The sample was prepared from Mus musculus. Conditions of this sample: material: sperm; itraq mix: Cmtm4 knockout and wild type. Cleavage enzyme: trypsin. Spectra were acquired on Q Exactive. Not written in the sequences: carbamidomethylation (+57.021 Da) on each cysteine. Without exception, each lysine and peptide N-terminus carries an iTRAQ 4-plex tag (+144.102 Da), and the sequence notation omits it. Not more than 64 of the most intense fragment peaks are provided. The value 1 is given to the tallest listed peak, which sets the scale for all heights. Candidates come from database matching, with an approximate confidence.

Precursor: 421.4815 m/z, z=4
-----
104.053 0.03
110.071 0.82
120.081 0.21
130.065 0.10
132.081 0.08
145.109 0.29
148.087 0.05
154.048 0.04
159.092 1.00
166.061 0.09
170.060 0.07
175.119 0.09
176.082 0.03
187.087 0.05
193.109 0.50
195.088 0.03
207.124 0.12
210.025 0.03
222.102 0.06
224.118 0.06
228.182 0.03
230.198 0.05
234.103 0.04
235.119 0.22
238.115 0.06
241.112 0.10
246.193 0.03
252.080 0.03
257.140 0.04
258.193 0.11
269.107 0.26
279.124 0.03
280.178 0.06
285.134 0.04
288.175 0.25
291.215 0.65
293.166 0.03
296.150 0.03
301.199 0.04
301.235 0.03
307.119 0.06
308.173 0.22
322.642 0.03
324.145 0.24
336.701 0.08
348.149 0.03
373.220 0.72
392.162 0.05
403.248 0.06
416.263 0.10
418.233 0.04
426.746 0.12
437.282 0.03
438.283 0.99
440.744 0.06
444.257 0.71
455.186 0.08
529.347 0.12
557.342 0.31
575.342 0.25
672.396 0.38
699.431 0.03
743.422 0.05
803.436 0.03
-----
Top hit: LDALWHMPHFK, 99%
Mods: only the fixed ones
Elemental formula: C75[13C]6H119N19[15N]2O16S
Intensity explained: 78%
Protein match: Cilia- and flagella-associated protein 77 (Cfap77, A0A087WRI3)
Organism: Mus musculus
Neutral mass: 1681.897 Da
Peak annotations: {"imm M": 104.053, "imm H": 110.071, "imm F": 120.081, "tag ion": 145.109, "imm W": 159.092, "int. PH-CO": 207.124, "a1": 230.198, "int. PH": 235.119, "int. HM-CO": 241.112, "int. HF-CO": 257.140, "b1": 258.193, "int. HM": 269.107, "int. HF": 285.134, "y3^2": 288.175, "y1": 291.215, "int. WH-CO": 296.150, "int. WH": 324.145, "y4^2": 336.701, "b2": 373.220, "a3": 416.263, "y2": 438.283, "b6^2": 440.744, "b3": 444.257, "int. WHM": 455.186, "a4": 529.347, "b4": 557.342, "y3": 575.342, "y4": 672.396, "b5": 743.422, "y5": 803.436}